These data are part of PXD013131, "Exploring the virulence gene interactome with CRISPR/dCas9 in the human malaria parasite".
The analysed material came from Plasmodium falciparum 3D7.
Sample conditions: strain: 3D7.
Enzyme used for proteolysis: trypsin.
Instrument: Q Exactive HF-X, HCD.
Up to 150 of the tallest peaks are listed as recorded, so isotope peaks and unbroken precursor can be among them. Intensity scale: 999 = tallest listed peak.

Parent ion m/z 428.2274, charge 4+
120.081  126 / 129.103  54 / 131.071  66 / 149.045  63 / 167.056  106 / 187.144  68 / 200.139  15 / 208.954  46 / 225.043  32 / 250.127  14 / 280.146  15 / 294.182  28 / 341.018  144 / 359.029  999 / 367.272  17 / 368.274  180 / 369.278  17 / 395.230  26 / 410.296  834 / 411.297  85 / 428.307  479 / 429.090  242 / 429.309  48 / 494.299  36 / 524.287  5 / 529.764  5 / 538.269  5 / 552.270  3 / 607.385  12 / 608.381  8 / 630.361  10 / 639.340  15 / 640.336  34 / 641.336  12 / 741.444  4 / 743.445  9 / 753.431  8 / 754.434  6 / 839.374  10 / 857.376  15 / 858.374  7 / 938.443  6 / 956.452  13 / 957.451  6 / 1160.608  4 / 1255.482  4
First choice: KGSDHSTGSVFIVTFK
Match confidence: fairly high
Mods: none; Calculated mass: 1708.8784 Da; Bond coverage: 6 of 15; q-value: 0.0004; Source protein: DNA/RNA-binding protein ALBA4 (ALBA4, A0A5K1K8Y8); Order not fixed by the main ion series: K1-S9, F15-K16
Labelled peaks:
- 294.182: y2
- 395.230: y3
- 494.299: y4
- 607.385: y5
- 857.376: b9
- 956.452: b10
- 129.103: y1-H2O
- 839.374: b9-H2O
- 938.443: b10-H2O
- 120.081: immonium F
- 858.374: b9 iso1
- 957.451: b10 iso1